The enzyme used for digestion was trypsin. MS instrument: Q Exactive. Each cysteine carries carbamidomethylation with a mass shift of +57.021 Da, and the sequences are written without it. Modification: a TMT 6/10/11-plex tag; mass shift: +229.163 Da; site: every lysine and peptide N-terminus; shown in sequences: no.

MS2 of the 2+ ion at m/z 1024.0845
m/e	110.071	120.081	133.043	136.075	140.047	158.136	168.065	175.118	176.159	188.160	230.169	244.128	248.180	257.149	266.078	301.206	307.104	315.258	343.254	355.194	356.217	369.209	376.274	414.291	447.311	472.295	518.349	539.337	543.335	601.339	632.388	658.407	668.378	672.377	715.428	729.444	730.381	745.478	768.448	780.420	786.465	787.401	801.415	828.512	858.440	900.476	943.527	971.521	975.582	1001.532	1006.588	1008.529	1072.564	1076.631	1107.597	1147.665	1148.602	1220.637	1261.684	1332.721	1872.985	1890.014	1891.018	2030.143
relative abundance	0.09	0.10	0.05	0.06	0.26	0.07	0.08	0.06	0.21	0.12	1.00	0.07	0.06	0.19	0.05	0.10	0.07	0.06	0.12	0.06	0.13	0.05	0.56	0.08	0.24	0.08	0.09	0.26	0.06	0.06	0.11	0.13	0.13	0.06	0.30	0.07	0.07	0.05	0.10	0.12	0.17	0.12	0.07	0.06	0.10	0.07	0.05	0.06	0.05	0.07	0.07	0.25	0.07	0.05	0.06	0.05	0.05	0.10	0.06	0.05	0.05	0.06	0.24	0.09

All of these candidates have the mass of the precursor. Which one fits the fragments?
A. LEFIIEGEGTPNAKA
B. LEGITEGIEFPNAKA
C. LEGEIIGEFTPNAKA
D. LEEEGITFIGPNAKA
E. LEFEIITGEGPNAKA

D, namely LEEEGITFIGPNAKA.

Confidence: 0.90
Identified fragments:
m/z 120.081: imm F
m/z 230.169: whole tag
m/z 315.258: a1
m/z 343.254: b1
m/z 447.311: y2
m/z 472.295: b2
m/z 518.349: y3
m/z 601.339: b3
m/z 632.388: y4
m/z 729.444: y5
m/z 730.381: b4
m/z 786.465: y6
m/z 787.401: b5
m/z 1001.532: b7
m/z 1147.665: y9
m/z 1148.602: b8
m/z 1261.684: b9